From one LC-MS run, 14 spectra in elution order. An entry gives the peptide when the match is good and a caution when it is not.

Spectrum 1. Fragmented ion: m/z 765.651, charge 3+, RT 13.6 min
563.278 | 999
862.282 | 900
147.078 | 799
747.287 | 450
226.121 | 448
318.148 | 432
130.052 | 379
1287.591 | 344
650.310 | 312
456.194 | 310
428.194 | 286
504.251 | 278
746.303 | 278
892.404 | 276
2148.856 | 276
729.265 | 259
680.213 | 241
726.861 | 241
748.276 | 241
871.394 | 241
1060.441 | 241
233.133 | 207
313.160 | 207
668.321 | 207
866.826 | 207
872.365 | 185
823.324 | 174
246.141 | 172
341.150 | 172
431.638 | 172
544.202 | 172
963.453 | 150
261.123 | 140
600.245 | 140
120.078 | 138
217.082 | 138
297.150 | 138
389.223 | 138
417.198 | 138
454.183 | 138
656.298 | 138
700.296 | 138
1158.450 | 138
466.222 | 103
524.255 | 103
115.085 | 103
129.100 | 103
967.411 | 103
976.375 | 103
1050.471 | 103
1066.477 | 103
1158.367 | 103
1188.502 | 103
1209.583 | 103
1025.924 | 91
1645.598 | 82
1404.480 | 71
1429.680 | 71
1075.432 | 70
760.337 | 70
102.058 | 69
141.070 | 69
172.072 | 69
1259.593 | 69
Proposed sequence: QQSFS[Phospho]GM[Oxidation]PQASSANQSPYGVQ (60%) / QQS[Phospho]FSGM[Oxidation]PQASSANQSPYGVQ (35%)
The peaks do not settle the modification site.
Fragment ions (best match):
ion	m/z
y5	563.28
b7	862.28
y1	147.08
y1-NH3	130.05
y6	650.31
y8	892.40
b20	2148.86
b10-H3PO4	1060.44
y2	246.14
y9	963.45
imm(F)	120.08
b10	1158.45
y4	466.22
y10	1050.47
b15	1645.60

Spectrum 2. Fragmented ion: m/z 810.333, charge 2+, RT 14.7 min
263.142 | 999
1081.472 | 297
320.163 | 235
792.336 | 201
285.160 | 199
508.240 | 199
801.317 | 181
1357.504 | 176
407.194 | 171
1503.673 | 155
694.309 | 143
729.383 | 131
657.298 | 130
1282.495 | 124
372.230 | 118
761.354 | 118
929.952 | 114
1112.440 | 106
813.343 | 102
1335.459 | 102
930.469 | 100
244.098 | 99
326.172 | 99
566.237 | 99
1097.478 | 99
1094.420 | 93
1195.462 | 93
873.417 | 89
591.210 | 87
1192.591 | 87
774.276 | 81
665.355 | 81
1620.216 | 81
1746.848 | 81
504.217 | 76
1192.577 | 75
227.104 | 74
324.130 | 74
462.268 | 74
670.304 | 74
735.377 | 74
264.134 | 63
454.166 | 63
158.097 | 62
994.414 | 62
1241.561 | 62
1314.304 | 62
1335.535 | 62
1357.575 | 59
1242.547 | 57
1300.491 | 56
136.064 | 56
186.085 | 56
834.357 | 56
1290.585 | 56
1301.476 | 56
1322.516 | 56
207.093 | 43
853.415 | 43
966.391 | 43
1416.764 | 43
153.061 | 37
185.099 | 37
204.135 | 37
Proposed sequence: NAVSS[Phospho]PSSSSQTSGPF (40%) / NAVS[Phospho]SPSSSSQTSGPF (10%) / NAVSSPSSS[Phospho]SQTSGPF (5%) / NAVSSPS[Phospho]SSSQTSGPF (5%)
The peaks do not settle the modification site.
Fragment ions (best match):
ion	m/z
y2	263.14
y11	1081.47
y3	320.16
b3	285.16
y5	508.24
prec-H2O^2	801.32
b14	1357.50
y4	407.19
b13-H2O	1282.50
prec-H3PO4^2	761.35
b11	1112.44
b11-H2O	1094.42
b12-H2O	1195.46
y13	1335.54
b13	1300.49
b2	186.09

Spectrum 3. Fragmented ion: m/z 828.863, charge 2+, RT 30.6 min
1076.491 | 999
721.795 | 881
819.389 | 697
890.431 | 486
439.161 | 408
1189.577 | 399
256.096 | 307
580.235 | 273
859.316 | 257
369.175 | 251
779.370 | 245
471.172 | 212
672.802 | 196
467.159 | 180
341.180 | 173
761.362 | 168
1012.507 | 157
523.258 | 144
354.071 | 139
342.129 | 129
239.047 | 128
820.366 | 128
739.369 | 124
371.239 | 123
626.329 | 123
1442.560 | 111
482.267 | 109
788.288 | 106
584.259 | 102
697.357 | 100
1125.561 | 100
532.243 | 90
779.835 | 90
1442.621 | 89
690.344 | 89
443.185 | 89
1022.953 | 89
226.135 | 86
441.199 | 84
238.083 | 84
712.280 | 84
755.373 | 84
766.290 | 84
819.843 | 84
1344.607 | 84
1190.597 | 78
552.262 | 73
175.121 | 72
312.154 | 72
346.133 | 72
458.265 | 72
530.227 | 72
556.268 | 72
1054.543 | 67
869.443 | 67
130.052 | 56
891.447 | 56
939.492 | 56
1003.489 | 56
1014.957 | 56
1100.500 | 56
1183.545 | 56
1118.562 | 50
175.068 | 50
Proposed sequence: S[Phospho]ADIIGEAPM[Oxidation]EDAIK as its M+1 isotope (55%)
Fragment ions:
ion	m/z
y10	1076.49
y7	819.39
y8	890.43
a4	439.16
y11	1189.58
b3-H3PO4	256.10
b5	580.24
b4-H3PO4	369.18
prec-H3PO4^2	779.37
b4	467.16
b3	354.07
b2	239.05
b8-H3PO4	739.37
b5-H3PO4	482.27
b7	766.29
prec-NH3^2	819.84
y10-NH3^2	530.23

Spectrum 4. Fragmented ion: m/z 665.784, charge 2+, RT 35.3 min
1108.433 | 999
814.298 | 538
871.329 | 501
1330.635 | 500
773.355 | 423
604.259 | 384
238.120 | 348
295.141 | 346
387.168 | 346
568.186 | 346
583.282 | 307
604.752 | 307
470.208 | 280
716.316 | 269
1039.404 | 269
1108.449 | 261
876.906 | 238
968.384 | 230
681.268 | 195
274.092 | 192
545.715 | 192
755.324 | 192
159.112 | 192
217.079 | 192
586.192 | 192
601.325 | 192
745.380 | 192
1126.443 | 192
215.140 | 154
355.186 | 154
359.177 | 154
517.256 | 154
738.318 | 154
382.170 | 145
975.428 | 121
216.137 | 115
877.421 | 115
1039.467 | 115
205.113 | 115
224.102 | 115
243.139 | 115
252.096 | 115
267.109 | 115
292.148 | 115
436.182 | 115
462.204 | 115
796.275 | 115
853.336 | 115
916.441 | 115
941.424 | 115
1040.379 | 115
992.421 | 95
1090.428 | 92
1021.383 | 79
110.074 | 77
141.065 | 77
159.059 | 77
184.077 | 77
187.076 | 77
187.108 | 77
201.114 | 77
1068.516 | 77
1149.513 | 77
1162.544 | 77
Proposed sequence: M[Oxidation]GS[Phospho]LTLDGPASVS (90%) / M[Oxidation]GSLT[Phospho]LDGPASVS (10%)
The peaks do not settle the modification site.
Calculated monoisotopic mass: 1329.5523 Da
Fragment ions (best match):
ion	m/z
b11-H2O	1108.43
b7	814.30
b8	871.33
b8-H3PO4	773.36
b4-H3PO4	387.17
b5-H2O	568.19
b7-H3PO4	716.32
b10	1039.40
b9	968.38
b6-H2O	681.27
b5	586.19
y8	745.38
b11	1126.44
int(LT)	215.14
y6	517.26
y2	205.11
y3	292.15
b7-H2O	796.28
b10-H3PO4	941.42
b10-H2O	1021.38
b2-CH4SO	141.07
y2-H2O	187.11

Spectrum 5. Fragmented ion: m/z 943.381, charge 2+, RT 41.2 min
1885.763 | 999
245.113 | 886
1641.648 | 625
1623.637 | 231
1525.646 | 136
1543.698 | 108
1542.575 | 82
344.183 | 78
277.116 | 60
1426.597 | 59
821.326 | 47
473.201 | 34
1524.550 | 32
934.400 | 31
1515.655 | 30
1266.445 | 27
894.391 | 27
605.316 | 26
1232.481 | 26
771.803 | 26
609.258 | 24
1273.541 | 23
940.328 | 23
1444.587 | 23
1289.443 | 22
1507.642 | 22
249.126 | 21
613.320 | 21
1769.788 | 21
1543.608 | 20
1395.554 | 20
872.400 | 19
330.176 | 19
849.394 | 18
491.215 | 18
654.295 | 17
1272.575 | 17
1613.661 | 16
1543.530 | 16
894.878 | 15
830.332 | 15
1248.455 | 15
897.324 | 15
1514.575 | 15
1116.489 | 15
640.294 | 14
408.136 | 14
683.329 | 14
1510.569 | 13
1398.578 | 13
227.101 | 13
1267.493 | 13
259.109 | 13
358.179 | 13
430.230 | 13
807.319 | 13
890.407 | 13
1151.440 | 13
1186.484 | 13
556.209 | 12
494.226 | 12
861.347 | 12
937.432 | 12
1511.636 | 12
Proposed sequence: EFVDY[Phospho]SSEHDGPVVPE (40%) / EFVDYS[Phospho]SEHDGPVVPE (35%) / EFVDYSS[Phospho]EHDGPVVPE (15%)
The peaks do not settle the modification site.
Fragment ions (best match):
ion	m/z
prec	1885.76
y2	245.11
b14	1641.65
b14-H2O	1623.64
b13	1542.58
y3	344.18
b2	277.12
b14^2	821.33
b4-H2O	473.20
b13-H2O	1524.55
prec-H3PO4^2	894.39
b13^2	771.80
b10	1289.44
a2	249.13
y12	1395.55
y8	849.39
b4	491.22
a14	1613.66
a13	1514.58
y13	1510.57
y2-H2O	227.10
b2-H2O	259.11
b3-H2O	358.18

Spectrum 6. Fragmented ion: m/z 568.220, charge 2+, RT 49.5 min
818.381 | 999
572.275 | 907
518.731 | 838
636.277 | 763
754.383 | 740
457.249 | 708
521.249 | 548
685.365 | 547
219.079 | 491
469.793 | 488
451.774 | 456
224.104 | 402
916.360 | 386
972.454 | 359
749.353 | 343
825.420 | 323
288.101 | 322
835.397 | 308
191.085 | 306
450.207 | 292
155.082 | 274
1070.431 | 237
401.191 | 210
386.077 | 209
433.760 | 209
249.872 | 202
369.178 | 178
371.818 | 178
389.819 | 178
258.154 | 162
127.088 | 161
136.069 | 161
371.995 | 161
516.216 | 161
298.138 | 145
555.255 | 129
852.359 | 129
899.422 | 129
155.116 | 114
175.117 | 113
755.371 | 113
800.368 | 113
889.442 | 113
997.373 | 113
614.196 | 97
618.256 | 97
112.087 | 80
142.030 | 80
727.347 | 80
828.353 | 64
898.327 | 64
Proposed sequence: unassigned

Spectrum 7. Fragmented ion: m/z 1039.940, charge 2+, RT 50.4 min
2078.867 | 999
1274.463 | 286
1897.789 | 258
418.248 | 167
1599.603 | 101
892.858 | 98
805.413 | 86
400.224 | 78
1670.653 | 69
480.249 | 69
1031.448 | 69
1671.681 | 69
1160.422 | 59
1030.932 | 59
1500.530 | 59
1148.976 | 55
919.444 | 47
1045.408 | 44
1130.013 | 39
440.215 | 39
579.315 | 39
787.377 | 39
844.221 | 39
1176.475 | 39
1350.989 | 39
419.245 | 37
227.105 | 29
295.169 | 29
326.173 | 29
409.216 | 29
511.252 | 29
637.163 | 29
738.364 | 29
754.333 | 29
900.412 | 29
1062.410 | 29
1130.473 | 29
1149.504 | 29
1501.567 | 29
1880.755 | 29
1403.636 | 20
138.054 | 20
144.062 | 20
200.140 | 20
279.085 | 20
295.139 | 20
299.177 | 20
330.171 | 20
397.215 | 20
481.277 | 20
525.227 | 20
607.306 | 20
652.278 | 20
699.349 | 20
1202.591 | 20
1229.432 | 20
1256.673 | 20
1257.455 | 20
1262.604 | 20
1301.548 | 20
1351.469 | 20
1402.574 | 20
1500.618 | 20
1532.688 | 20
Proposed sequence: GDIYS[Phospho]DSRADNPEVANIY (45%) / GDIYSDS[Phospho]RADNPEVANIY (40%) / GDIY[Phospho]SDSRADNPEVANIY (5%)
The peaks do not settle the modification site.
Fragment ions (best match):
ion	m/z
prec	2078.87
b11	1274.46
b17	1897.79
b14	1599.60
b16^2	892.86
y7	805.41
b15	1670.65
y4	480.25
b10	1160.42
prec-H2O^2	1030.93
y8	919.44
b9	1045.41
int(NPEV)	440.22
y5	579.32
b11-H3PO4	1176.48
y2	295.17
int(PEV)	326.17
y3	409.22
int(PEVAN)	511.25
b17-H3PO4^2	900.41
b17-NH3	1880.76
b11-NH3	1257.46
b13-H3PO4	1402.57
y14-H3PO4	1532.69

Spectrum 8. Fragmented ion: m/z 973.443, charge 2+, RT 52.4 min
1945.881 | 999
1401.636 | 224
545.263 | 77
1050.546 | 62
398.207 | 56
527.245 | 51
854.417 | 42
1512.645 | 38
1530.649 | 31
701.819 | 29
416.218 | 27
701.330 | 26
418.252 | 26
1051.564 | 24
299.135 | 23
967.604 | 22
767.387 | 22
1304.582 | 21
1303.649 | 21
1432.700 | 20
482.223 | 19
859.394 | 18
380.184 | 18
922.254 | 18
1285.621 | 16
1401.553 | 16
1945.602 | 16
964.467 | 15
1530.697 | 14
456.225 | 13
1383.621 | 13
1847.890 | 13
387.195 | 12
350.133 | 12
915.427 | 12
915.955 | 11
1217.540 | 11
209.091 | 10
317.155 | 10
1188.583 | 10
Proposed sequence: SAASVEPSS[Phospho]PVSSYADALK (90%)
Calculated monoisotopic mass: 1944.8718 Da
Fragment ions:
ion	m/z
prec	1945.88
y13	1401.64
b6	545.26
y10	1050.55
b5-H2O	398.21
b6-H2O	527.25
y8	854.42
y14-H2O	1512.65
y14	1530.65
b5	416.22
y13^2	701.33
b4-H2O	299.14
y7	767.39
y12	1304.58
y13-H3PO4	1303.65
y14-H3PO4	1432.70
y13-H2O	1383.62
int(YAD)	350.13
y11	1217.54

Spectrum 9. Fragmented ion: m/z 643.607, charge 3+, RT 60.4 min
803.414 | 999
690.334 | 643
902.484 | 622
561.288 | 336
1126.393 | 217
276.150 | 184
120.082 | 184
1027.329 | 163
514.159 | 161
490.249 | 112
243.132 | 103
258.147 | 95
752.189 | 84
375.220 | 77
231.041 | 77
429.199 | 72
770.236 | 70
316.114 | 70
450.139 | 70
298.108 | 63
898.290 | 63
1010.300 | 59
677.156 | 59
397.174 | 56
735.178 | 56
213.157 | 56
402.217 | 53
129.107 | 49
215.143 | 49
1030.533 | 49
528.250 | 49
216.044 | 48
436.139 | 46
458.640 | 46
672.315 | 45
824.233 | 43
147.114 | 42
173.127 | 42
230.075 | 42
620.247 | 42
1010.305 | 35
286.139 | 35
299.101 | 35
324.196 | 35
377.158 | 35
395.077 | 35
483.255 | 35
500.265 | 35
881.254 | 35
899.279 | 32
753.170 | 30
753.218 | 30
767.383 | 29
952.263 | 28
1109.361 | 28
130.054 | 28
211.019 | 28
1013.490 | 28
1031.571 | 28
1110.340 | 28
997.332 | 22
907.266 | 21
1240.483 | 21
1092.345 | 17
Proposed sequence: NC[Glutathione]DNFQVLEADVEK (85%)
Calculated monoisotopic mass: 1927.7928 Da
Fragment ions:
ion	m/z
y7	803.41
y6	690.33
y8	902.48
y5	561.29
b7	1126.39
y2	276.15
imm(F)	120.08
b6	1027.33
y4	490.25
int(LE)	243.13
y2-H2O	258.15
b4	752.19
y3	375.22
int(LEAD)	429.20
int(EAD)	316.11
b6-NH3	1010.30
b4-NH3	735.18
y7^2	402.22
y9	1030.53
y6-H2O	672.32
y1	147.11
int(DN)	230.08
int(ADV)	286.14
b5-H2O	881.25
b5	899.28
b7-NH3	1109.36

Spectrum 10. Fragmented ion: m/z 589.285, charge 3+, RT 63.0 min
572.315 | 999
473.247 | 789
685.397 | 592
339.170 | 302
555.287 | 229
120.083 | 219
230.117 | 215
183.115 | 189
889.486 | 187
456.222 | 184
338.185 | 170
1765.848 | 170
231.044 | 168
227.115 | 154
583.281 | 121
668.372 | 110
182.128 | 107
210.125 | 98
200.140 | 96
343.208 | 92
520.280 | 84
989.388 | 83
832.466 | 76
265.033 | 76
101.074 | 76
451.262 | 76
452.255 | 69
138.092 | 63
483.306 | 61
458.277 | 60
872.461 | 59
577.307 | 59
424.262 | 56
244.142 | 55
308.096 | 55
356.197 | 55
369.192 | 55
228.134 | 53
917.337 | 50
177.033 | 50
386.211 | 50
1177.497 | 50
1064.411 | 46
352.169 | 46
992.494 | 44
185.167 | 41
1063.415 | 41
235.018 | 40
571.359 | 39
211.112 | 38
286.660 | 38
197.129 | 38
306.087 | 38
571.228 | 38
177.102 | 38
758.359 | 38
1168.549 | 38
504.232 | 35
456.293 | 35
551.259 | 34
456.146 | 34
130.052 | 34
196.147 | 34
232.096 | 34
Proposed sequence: QVQIC[Glutathione]GFLVSRPN (90%)
Calculated monoisotopic mass: 1764.8287 Da
Fragment ions:
ion	m/z
y5	572.32
y4	473.25
y6	685.40
b3-NH3	339.17
y5-NH3	555.29
imm(F)	120.08
y2	230.12
y8	889.49
y4-NH3	456.22
b3-H2O	338.19
prec-H2O^3	583.28
y6-NH3	668.37
b2-H2O	210.13
a2	200.14
int(VSR)	343.21
y7	832.47
b4-H2O	451.26
b4-NH3	452.26
y8-NH3	872.46
int(SR)	244.14
b3	356.20
y3-NH3	369.19
b2	228.13
b6-NH3	917.34
y3	386.21
b8-NH3	1177.50
b7-NH3	1064.41
y5^2	286.66
int(LVSR)	456.29

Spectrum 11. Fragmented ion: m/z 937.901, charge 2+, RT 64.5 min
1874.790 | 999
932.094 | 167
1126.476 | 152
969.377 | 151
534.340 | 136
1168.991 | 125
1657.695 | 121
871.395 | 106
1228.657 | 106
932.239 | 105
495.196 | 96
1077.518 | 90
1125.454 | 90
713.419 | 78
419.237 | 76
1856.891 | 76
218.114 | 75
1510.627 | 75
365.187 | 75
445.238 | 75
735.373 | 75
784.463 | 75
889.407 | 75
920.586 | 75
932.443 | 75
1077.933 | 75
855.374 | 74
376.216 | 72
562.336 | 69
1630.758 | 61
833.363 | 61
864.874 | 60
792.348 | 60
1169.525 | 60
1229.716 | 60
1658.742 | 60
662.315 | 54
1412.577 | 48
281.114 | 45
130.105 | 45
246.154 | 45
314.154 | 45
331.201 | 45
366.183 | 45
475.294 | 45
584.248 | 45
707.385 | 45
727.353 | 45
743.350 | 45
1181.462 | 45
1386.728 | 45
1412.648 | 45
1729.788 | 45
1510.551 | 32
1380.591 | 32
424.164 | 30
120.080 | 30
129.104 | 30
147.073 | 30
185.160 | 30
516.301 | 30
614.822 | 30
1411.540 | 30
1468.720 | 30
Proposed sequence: DNQHPPS[Phospho]LPDTEVFAQ (85%)
Calculated monoisotopic mass: 1873.7884 Da
Fragment ions:
ion	m/z
prec	1874.79
b8	969.38
b14	1657.70
b8-H3PO4	871.40
b4	495.20
y2	218.11
b13	1510.63
y3	365.19
y8-NH3	889.41
b15-H3PO4	1630.76
b15^2	864.87
y7-NH3	792.35
b10	1181.46
b13-H3PO4	1412.65
y12	1380.59
imm(F)	120.08
b12	1411.54

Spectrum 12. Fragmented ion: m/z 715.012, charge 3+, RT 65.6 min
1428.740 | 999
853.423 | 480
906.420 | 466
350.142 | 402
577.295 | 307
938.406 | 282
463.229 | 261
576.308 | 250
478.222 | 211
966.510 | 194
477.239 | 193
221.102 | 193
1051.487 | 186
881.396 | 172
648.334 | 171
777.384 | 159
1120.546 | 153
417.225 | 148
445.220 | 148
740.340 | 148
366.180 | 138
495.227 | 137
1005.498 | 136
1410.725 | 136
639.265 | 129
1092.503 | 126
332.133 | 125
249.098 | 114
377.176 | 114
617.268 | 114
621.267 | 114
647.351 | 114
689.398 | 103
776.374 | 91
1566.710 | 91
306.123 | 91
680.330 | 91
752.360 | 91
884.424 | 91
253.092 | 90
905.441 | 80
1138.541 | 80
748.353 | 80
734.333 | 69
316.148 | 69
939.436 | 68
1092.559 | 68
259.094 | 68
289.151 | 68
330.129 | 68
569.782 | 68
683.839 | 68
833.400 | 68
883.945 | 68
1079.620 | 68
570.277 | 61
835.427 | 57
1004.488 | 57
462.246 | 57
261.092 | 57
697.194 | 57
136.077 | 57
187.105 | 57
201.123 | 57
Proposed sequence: DHIEGSLEGLSVEEAVTSN[Deamidated]R (95%)
Calculated monoisotopic mass: 2142.0077 Da
Fragment ions:
ion	m/z
y8	906.42
y5	577.30
b9	938.41
y4	478.22
b10	1051.49
b8	881.40
y6	648.33
y7	777.38
b11-H2O	1120.55
b3	366.18
b4	495.23
y9	1005.50
b6	639.27
y10	1092.50
y3	377.18
b6-H2O	621.27
b15	1566.71
b7	752.36
b2	253.09
b11	1138.54
b14^2	748.35
b7-H2O	734.33
int(EE)	259.09
y5^2	289.15
int(EEA)	330.13
b11^2	569.78
b13^2	683.84
b16^2	833.40
int(SL)	201.12

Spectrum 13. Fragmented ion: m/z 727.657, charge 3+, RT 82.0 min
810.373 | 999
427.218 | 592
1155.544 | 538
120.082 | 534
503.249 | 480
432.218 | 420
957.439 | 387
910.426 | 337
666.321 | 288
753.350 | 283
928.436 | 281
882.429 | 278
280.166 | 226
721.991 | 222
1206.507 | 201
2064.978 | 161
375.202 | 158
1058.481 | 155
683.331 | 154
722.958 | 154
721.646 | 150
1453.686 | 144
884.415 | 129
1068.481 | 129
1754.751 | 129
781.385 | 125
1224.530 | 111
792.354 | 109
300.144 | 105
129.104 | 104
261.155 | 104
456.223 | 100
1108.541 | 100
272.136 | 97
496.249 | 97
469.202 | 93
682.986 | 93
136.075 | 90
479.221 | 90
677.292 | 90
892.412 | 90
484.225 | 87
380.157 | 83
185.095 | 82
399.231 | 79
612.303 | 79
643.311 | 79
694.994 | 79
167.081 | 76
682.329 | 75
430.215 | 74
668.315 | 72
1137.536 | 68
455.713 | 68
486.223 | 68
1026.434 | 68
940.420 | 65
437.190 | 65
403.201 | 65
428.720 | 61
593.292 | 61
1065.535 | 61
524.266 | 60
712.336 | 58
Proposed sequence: PSLEPSTS[Phospho]FPTFGSYAGNNK (45%) / PSLEPS[Phospho]TSFPTFGSYAGNNK (35%) / PSLEPST[Phospho]SFPTFGSYAGNNK (20%)
The peaks do not settle the modification site.
Fragment ions (best match):
ion	m/z
y8	810.37
b4	427.22
y11	1155.54
imm(F)	120.08
y5	503.25
y4	432.22
y9	957.44
y6	666.32
y7	753.35
b9-H3PO4	928.44
b3-H2O	280.17
prec-NH3^3	721.99
b11-H2O	1206.51
y3	375.20
y10	1058.48
prec-H2O^3	721.65
y16	1754.75
b8-H3PO4	781.39
b11	1224.53
y8-H2O	792.35
y2	261.16
imm(Y)	136.08
y9^2	479.22
b2	185.10
prec-H3PO4^3	694.99
b2-H2O	167.08
y11-H2O	1137.54
y5-NH3	486.22
b9	1026.43
y9-NH3	940.42
b6-H2O	593.29
b5	524.27

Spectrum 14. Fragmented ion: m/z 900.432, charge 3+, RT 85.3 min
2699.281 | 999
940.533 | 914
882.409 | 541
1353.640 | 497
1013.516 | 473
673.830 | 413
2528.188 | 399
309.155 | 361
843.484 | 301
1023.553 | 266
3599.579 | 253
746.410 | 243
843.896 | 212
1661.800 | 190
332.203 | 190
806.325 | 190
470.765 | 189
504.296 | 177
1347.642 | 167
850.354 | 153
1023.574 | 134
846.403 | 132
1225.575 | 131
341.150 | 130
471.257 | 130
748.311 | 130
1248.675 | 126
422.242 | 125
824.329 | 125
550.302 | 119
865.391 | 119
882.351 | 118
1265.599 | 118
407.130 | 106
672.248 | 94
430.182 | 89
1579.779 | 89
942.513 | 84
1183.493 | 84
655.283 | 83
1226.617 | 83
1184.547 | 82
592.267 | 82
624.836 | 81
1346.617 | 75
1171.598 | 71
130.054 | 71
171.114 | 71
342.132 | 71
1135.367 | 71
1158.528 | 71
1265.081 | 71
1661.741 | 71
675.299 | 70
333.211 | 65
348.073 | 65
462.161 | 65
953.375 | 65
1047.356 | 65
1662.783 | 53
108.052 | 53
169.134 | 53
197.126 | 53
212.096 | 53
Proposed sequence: AVPVHPEDPAPDQPQT[Phospho]PPPVRDFL (90%)
Calculated monoisotopic mass: 2698.2792 Da
Fragment ions:
ion	m/z
prec	2699.28
y8	940.53
b13	1353.64
b10	1013.52
y11^2	673.83
y7	843.48
y9-H3PO4	1023.55
y6	746.41
y14^2	843.90
b16-H3PO4	1661.80
y8^2	470.77
b5	504.30
b12	1225.58
int(PDQ)	341.15
y11-H3PO4	1248.68
y7^2	422.24
y4	550.30
y11-H3PO4^2	624.84
b2	171.11
int(PED)	342.13
y20-NH3^2	1158.53
y22^2	1265.08

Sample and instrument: Peptides were produced with trypsin as the protease. Instrument used: TripleTOF 5600.